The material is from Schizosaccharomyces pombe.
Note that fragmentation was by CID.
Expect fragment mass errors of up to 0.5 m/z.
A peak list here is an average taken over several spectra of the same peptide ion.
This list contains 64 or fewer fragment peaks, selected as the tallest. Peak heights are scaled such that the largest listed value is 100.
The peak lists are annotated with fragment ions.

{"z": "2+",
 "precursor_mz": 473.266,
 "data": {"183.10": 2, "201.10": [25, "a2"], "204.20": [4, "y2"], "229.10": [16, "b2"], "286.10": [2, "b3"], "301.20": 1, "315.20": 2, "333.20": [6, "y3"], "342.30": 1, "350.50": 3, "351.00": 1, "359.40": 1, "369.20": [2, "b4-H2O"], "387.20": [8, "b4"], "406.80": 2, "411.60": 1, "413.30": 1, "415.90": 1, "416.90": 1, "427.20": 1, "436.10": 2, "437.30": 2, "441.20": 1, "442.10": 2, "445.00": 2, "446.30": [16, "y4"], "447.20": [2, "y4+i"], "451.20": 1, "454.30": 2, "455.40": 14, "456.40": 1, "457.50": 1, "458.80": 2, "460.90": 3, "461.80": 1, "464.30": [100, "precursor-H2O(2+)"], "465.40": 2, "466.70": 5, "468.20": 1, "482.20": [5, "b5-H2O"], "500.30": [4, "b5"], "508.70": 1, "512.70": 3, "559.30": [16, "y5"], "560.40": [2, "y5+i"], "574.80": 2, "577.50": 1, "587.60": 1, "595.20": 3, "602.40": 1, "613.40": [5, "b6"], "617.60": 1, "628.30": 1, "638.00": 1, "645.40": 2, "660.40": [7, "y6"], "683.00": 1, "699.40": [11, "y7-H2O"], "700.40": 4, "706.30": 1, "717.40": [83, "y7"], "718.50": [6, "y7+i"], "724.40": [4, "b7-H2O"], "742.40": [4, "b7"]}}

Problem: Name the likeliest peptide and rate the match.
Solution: DLGTILEGK (firm, 99%)

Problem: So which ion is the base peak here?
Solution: Ion: precursor-H2O(2+). m/z: 464.30. Corresponds to the whole peptide after loss of water.

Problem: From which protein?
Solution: Eukaryotic peptide chain release factor GTP-binding subunit (sup35, O74718), residues 479 to 487.

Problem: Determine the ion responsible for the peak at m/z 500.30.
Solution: The ion observed at m/z 500.30 is b5. It represents the first 5 residues (DLGTI), charge 1+.

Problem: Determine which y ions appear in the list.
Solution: y2, y3, y4, y5, y6 and y7.